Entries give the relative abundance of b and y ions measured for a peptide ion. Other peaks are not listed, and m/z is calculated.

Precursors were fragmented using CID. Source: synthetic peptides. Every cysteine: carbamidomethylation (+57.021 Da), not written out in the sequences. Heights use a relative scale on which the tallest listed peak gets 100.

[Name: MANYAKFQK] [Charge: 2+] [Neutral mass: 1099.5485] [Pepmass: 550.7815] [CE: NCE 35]
mz,Intensity,annotation
203.085,11,b2
275.171,13,y2
275.671,10,y4(2+)
311.190,5,y5(2+)
317.128,35,b3
340.165,4,b6(2+)
392.721,7,y6(2+)
413.699,6,b7(2+)
422.240,61,y3
449.743,100,y7(2+)
477.729,30,b8(2+)
480.191,18,b4
485.261,55,y8(2+)
621.372,71,y5
679.323,9,b6
784.435,44,y6
826.392,13,b7
898.478,46,y7
954.450,48,b8
969.515,16,y8
$$$$

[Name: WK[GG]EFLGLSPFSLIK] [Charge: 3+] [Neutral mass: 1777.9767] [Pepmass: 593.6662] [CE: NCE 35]
mz,Intensity,annotation
260.197,2,y2
352.721,36,y6(2+)
373.281,4,y3
396.237,52,y7(2+)
409.713,12,b5(2+)
429.224,4,b2
438.224,7,b6(2+)
452.779,5,y8(2+)
460.313,4,y4
481.289,27,y9(2+)
494.766,52,b7(2+)
537.832,69,y10(2+)
558.267,3,b3
607.381,7,y5
660.343,2,b10(2+)
675.887,3,y12(2+)
703.859,1,b11(2+)
704.434,100,y6
705.336,38,b4
760.401,5,b12(2+)
791.466,54,y7
796.956,8,y13(2+)
816.943,21,b13(2+)
818.420,17,b5
875.441,20,b6
904.550,3,y8
961.572,9,y9
988.525,15,b7
1075.557,8,b8
$$$$

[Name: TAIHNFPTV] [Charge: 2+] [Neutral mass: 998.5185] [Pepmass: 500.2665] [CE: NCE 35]
mz,Intensity,annotation
173.092,4,b2
219.134,7,y2
316.187,79,y3
391.203,18,b7(2+)
423.235,7,b4
441.727,100,b8(2+)
463.255,7,y4
537.278,7,b5
684.346,100,b6
781.399,11,b7
827.441,11,y7
882.447,21,b8
$$$$

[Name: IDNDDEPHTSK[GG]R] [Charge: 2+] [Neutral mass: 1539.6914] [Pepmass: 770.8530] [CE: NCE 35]
mz,Intensity,annotation
417.257,2,y2
420.228,6,y6(2+)
458.188,7,b4
504.289,20,y3
542.263,5,y8(2+)
573.215,15,b5
599.776,5,y9(2+)
605.337,32,y4
656.797,71,y10(2+)
683.797,3,b11(2+)
702.258,12,b6
714.311,22,y11(2+)
742.395,8,y5
839.448,100,y6
936.369,15,b8
968.491,23,y7
1037.417,10,b9
1083.518,7,y8
1366.587,2,b11
$$$$

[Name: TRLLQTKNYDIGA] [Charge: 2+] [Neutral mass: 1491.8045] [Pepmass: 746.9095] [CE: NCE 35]
mz,Intensity,annotation
260.160,2,y3
357.219,1,b6(2+)
371.240,10,b3
375.187,2,y4
421.266,2,b7(2+)
478.288,10,b8(2+)
484.324,7,b4
505.251,2,y9(2+)
538.251,5,y5
559.819,27,b9(2+)
612.383,36,b5
617.333,100,b10(2+)
652.294,12,y6
673.875,51,b11(2+)
696.386,4,y12(2+)
702.386,34,b12(2+)
713.430,19,b6
780.389,5,y7
841.525,28,b7
881.436,6,y8
955.568,11,b8
1118.632,9,b9
1122.579,2,y10
1233.659,8,b10
$$$$

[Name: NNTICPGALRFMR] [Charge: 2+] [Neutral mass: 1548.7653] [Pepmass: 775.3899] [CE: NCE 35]
mz,Intensity,annotation
229.093,4,b2
330.141,5,b3
397.229,2,y6(2+)
425.739,5,y7(2+)
443.225,5,b4
453.228,7,y3
474.266,7,y8(2+)
549.280,5,b10(2+)
554.281,11,y9(2+)
603.255,5,b5
609.329,7,y4
610.823,11,y10(2+)
622.814,4,b11(2+)
661.347,16,y11(2+)
688.334,11,b12(2+)
700.308,23,b6
718.368,12,y12(2+)
722.413,18,y5
757.330,100,b7
793.450,2,y6
947.524,19,y8
1097.552,7,b10
1107.555,9,y9
1220.639,4,y10
1375.661,18,b12
$$$$

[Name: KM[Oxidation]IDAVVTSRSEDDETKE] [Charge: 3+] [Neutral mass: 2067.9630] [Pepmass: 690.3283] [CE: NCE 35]
mz,Intensity,annotation
276.155,7,y2
377.203,13,y3
389.222,1,b3
504.249,4,b4
506.246,7,y4
554.741,1,y9(2+)
559.305,4,b10(2+)
575.286,3,b5
598.257,5,y10(2+)
602.821,3,b11(2+)
621.273,18,y5
648.781,3,y11(2+)
667.343,7,b12(2+)
674.354,7,b6
698.315,2,y12(2+)
724.856,25,b13(2+)
736.300,3,y6
747.850,2,y13(2+)
773.423,13,b7
782.370,29,b14(2+)
783.368,19,y14(2+)
840.882,14,y15(2+)
846.891,45,b15(2+)
865.342,18,y7
874.470,4,b8
897.415,100,b16(2+)
952.374,5,y8
961.502,27,b9
970.941,72,y17(2+)
$$$$

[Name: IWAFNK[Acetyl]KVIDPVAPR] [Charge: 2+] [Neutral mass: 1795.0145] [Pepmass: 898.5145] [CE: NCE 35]
mz,Intensity,annotation
272.172,2,y2
343.209,2,y3
371.208,1,b3
539.330,100,y5
632.319,1,b5
639.880,1,y11(2+)
654.357,9,y6
713.414,5,y12(2+)
748.933,9,y13(2+)
767.441,10,y7
802.425,5,b6
811.459,1,b14(2+)
841.972,3,y14(2+)
866.509,18,y8
930.520,2,b7
994.604,10,y9
1029.588,12,b8
1142.672,12,b9
1164.710,5,y10
1257.699,75,b10
1278.753,5,y11
1425.821,2,y12
1453.820,2,b12
1496.858,2,y13
1524.857,3,b13
$$$$

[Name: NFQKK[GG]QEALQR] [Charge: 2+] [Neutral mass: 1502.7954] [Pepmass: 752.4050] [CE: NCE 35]
mz,Intensity,annotation
262.119,5,b2
303.178,13,y2
372.704,10,y6(2+)
380.709,1,b5(2+)
390.177,15,b3
416.262,24,y3
444.738,1,b6(2+)
487.299,55,y4
493.773,3,y7(2+)
518.272,4,b4
544.778,2,b8(2+)
557.820,34,y8(2+)
601.320,3,b9(2+)
616.341,37,y5
621.849,22,y9(2+)
665.349,3,b10(2+)
695.383,73,y10(2+)
744.400,86,y6
760.410,5,b5
888.469,10,b6
986.538,100,y7
1017.511,31,b7
1088.548,10,b8
1114.633,48,y8
1201.632,9,b9
1242.691,11,y9
1329.691,14,b10
$$$$

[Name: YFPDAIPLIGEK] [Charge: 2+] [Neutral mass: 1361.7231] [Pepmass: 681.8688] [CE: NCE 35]
mz,Intensity,annotation
311.139,7,b2
526.803,100,y10(2+)
594.256,2,b5
600.337,2,y11(2+)
656.398,9,y6
707.340,4,b6
769.482,3,y7
840.519,2,y8
955.546,1,y9
1052.599,25,y10
$$$$

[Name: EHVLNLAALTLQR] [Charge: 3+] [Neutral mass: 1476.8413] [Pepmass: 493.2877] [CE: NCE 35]
mz,Intensity,annotation
175.119,2,y1
259.158,1,y4(2+)
303.178,10,y2
315.700,5,y5(2+)
351.219,5,y6(2+)
353.698,3,b6(2+)
386.737,2,y7(2+)
389.216,13,b7(2+)
416.262,23,y3
424.735,13,b8(2+)
481.277,100,b9(2+)
517.309,27,y4
531.801,13,b10(2+)
588.343,4,b11(2+)
630.393,9,y5
652.372,7,b12(2+)
701.430,13,y6
706.388,4,b6
777.425,5,b7
848.462,8,b8
961.547,1,b9
$$$$

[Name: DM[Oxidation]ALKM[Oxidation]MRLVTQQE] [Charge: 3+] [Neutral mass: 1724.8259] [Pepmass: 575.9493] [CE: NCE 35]
mz,Intensity,annotation
263.070,8,b2
276.119,13,y2
334.107,7,b3
361.664,2,b6(2+)
404.178,4,y3
427.184,5,b7(2+)
437.243,4,y7(2+)
447.191,9,b4
502.763,24,y8(2+)
505.225,23,y4
561.777,28,b9(2+)
604.294,5,y5
611.311,45,b10(2+)
640.328,4,y10(2+)
661.835,21,b11(2+)
696.871,5,y11(2+)
717.378,19,y6
722.321,3,b6
725.864,68,b12(2+)
732.389,37,y12(2+)
789.894,100,b13(2+)
805.907,2,y13(2+)
873.479,2,y7
1004.519,7,y8
$$$$

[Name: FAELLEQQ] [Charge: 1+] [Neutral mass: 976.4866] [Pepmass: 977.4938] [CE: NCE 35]
mz,Intensity,annotation
275.135,1,y2
348.155,6,b3
404.178,7,y3
461.239,17,b4
517.262,12,y4
574.324,31,b5
630.346,11,y5
703.366,63,b6
759.388,10,y6
830.425,2,y7
831.425,100,b7
$$$$